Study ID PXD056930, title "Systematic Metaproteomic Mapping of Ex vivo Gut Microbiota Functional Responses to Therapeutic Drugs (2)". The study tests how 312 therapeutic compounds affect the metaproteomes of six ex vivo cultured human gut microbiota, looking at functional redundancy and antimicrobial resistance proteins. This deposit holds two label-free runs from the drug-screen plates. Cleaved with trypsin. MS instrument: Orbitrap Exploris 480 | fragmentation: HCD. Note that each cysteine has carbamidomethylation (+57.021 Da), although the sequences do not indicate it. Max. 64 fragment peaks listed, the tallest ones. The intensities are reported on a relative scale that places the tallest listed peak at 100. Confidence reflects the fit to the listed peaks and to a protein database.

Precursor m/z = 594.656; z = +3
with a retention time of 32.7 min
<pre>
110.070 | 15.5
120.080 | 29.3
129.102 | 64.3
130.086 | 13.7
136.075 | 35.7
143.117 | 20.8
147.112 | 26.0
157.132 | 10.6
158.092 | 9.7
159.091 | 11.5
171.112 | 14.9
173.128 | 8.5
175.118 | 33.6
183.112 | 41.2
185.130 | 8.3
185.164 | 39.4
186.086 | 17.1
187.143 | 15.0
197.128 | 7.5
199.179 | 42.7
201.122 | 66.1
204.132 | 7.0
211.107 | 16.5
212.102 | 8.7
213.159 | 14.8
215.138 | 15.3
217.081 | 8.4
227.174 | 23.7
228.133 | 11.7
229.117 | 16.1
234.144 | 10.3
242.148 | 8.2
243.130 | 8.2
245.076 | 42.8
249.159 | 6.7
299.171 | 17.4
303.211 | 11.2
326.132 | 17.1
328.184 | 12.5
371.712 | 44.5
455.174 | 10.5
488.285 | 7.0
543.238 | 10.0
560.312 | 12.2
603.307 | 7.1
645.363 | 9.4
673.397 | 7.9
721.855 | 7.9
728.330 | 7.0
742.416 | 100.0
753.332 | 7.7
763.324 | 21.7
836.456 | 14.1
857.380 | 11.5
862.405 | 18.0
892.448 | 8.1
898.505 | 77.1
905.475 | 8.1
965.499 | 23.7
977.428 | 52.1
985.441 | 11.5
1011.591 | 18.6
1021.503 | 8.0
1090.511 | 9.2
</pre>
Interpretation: EVDELNAIGVPNVEKR, probability 0.90
Modifications: none; Theoretical neutral mass: 1780.9319 Da; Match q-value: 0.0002; Neutral mass: 1780.946 Da; Residues the ladder does not order: E1-V2, D3-A7, G9-V10, N12-E14
Identified fragments: 742.416 [y6] | 898.505 [y8] | 201.122 [a2] | 371.712 [y6^2+] | 175.118 [y1] | 1011.591 [y9] | 299.171 [internal-LNA] | 326.132 [b3-H2O] | 211.107 [b2-H2O] | 229.117 [b2] | 303.211 [y2] | 455.174 [b4-H2O] | 158.092 [y1-NH3] | 645.363 [y5] | 242.148 [internal-AIG] | 753.332 [b7-H2O]